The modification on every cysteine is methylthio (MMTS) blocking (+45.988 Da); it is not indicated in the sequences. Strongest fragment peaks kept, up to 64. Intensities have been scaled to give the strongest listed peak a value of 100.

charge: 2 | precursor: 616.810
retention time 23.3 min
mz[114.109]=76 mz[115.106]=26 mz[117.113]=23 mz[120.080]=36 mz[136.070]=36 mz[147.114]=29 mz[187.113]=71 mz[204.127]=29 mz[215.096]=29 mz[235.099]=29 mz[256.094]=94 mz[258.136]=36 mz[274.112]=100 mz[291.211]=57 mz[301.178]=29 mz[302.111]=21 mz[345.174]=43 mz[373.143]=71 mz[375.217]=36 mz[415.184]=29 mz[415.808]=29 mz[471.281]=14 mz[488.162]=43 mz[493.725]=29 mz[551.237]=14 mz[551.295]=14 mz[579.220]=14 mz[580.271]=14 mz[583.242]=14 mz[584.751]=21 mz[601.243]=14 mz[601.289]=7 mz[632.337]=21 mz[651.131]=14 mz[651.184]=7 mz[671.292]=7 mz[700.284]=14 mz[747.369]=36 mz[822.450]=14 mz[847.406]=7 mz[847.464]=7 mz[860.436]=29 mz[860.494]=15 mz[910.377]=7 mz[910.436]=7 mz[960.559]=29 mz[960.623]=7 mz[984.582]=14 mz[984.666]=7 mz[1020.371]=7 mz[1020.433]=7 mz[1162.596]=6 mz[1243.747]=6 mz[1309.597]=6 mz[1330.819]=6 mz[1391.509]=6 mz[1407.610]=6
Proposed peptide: ASDVIDWADIK
Est. probability: 0.99
Mods: none
Chemical formula: C55H85N13O19
Matched intensity: 25%
Protein match: 23 kDa jasmonate-induced protein-like protein (COLO4_10462, A0A1R3K8F3)
Protein's organism: Corchorus olitorius
Labelled peaks:
| m/z | ion |
|---|---|
| 147.114 | y1 |
| 256.094 | b3-H2O |
| 274.112 | b3 |
| 375.217 | y3 |
| 601.289 | b6 |
| 632.337 | y5 |
| 747.369 | y6 |
| 860.436 | y7 |

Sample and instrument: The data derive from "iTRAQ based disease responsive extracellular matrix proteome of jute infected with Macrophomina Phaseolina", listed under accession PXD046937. The biological material was derived from Corchorus olitorius. Recorded for this sample: run type: fraction series; material: seedling extracellular matrix; extract: CaCl2-extracted cell wall proteins; itraq mix: uninfected control (114), Macrophomina phaseolina infected 24 h (115), 48 h (116), 96 h (117); fraction: SCX fraction 8. The digest was prepared with trypsin. The experiment used TripleTOF 6600 as its mass spectrometer.